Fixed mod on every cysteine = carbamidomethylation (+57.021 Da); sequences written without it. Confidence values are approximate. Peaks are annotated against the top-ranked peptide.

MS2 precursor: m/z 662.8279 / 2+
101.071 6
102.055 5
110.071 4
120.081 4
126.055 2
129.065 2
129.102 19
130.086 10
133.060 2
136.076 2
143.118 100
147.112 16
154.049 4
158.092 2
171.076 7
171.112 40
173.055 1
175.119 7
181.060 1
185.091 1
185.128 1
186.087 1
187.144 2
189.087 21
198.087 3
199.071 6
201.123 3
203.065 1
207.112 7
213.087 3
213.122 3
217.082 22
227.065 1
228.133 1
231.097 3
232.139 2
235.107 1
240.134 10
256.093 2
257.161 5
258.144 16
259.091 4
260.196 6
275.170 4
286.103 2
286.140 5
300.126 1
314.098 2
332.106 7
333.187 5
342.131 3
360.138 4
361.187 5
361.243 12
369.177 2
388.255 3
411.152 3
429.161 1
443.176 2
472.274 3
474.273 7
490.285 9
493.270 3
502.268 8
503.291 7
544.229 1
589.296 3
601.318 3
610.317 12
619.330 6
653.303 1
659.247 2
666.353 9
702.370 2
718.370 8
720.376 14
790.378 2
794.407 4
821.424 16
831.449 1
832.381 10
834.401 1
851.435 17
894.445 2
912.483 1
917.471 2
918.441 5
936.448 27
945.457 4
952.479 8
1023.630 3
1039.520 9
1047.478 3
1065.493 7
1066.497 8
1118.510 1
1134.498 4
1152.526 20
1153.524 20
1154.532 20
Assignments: 175.119 y1, 333.187 y3, 503.291 y5, 666.353 y6, 794.407 y7, 851.435 y8, 952.479 y9, 1039.520 y10, 1154.532 y11, 171.112 b2, 286.140 b3, 158.092 y1-NH3, 834.401 y8-NH3, 143.118 a2, 258.144 a3, 101.071 immonium Q, 136.076 immonium Y
Suggested sequence: AVDSTGQYGLSAR (prob. 0.99)
Modifications: none
Molecular formula: C55H89N17O21
Calculated mass: 1323.6419 Da
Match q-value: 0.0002
Order not fixed by the main ion series: A1-V2, G9-L10, S11-A12

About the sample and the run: The proteins underwent trypsin digestion. Instrument: Q Exactive; fragmentation: HCD.